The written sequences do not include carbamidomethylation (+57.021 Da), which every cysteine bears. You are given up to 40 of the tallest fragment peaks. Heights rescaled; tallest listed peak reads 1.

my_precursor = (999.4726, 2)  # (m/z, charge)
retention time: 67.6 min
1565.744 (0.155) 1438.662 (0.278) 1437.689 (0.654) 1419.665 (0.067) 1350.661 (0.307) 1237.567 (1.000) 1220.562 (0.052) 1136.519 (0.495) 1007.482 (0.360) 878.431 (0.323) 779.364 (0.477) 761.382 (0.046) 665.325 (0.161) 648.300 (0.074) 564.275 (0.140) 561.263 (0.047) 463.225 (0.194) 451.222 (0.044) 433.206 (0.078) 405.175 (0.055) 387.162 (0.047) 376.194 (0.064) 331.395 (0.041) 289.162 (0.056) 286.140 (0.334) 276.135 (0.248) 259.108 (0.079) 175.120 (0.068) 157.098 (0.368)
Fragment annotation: y1 +R = 175.120, y3 +GG = 289.162, y4 +S = 376.194, y5 +S = 463.225, y6 +T = 564.275, y7 +T = 665.325, y8 +N = 779.364, y9 +V = 878.431, y10 +E = 1007.482, y11 +E = 1136.519, y12 +T = 1237.567, y13 +L = 1350.661, y14 +S = 1437.689, y15 +Q = 1565.744, b2 +GV = 157.098, b3 +E = 286.140, b4 +F = 433.206, b5 +Q = 561.263, b6 +S = 648.300, b7 +L = 761.382, y14-H2O = 1419.665, int(FQ) = 276.135, int(EFQ) = 405.175
Call: GVEFQSLTEEVNTTSSGGR (99%)
Chemical formula: C82H132N24O34; Monoisotopic mass: 1996.9338 Da; Precursor error: -1.6 ppm; Intensity explained: 91%; Source protein: Resolvase, N-terminal domain (Pden_1202, A1B1B3); Species: Paracoccus denitrificans; Residues the ladder does not order: G1-V2

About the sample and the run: The analysed material came from Paracoccus denitrificans PD1222. Recorded for this sample: strain: PD1222; material: cells; time: mid-exponential phase; extract: SDS lysate, tryptic peptides (SP3). Digestion of the proteins employed trypsin. Analysis was carried out on Q Exactive.